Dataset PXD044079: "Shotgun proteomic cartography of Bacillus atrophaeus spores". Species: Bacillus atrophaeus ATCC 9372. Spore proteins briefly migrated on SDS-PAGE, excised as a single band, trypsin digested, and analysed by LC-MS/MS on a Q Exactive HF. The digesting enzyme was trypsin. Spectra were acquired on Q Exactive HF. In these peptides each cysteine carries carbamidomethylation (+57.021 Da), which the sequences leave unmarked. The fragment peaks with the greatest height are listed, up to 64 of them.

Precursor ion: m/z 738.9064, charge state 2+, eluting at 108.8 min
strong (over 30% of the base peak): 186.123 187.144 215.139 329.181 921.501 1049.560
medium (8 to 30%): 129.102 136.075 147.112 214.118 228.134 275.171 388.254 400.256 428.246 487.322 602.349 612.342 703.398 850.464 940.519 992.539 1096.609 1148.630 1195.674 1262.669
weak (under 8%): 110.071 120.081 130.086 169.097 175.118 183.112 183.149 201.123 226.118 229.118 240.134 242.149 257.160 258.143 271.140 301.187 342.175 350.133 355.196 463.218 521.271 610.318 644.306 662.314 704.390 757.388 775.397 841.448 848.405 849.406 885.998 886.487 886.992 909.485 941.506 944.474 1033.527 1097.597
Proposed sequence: TLNVGAAFTDVLQK
Probability correct: 0.99
Close rivals: none
Mods: none | Chemical formula: C66H109N17O21 | Precursor mass error: -0.1 ppm | Matched intensity: 78% | Bonds covered: 12 of 13 | Protein match: OxdC1 (BATR1942_09125, A0ABM5LXZ9) | Residues: 366-379 | Precursor neutral mass: 1475.798 Da | Order not fixed by the main ion series: T1-L2
Peak labels: 120.081 -> immonium F; 129.102 -> y1-18; 130.086 -> y1-17; 147.112 -> y1; 186.123 -> int. NV-28; 187.144 -> a2; 214.118 -> int. NV; 215.139 -> b2; 228.134 -> int. LN; 242.149 -> int. LQ; 257.160 -> y2-18; 258.143 -> y2-17; 271.140 -> int. NVG; 275.171 -> y2; 301.187 -> a3; 329.181 -> b3; 342.175 -> int. NVGA; 388.254 -> y3; 400.256 -> a4; 428.246 -> b4; 463.218 -> int. FTDV; 487.322 -> y4; 602.349 -> y5; 610.318 -> b7-17; 703.398 -> y6; 757.388 -> b8-17; 850.464 -> y7; 921.501 -> y8; 992.539 -> y9; 1049.560 -> y10; 1148.630 -> y11; 1262.669 -> y12
Looks chimeric with: TLIDEGYEVVGVVTQPDRPK, 3+, precursor 739.06. Ions: 612.342 -> y5; 841.448 -> y7; 940.519 -> y8; 1096.609 -> y10; 1195.674 -> y11